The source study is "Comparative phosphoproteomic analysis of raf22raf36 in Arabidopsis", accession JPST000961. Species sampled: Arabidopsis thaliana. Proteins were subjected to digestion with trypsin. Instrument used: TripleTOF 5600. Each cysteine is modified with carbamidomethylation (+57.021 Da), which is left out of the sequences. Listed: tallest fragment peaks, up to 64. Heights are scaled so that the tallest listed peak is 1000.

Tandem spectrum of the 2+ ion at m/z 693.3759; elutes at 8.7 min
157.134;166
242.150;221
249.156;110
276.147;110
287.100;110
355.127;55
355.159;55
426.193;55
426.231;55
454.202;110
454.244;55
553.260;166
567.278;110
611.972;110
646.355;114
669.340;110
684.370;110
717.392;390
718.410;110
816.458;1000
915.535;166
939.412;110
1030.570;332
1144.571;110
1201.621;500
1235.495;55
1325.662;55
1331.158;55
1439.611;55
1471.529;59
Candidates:
1) ALGNDVVAAEWLK (confident, 99%)
Mods: none
Chemical formula: C63H100N16O19
Bond coverage: 6 of 12
Precursor neutral mass: 1384.737 Da
What each peak is: 157.134 -> a2; 242.150 -> b3; 287.100 -> internal GND; 553.260 -> b6-NH3; 646.355 -> y5; 684.370 -> prec-H2O++; 717.392 -> y6; 816.458 -> y7; 915.535 -> y8; 1201.621 -> y11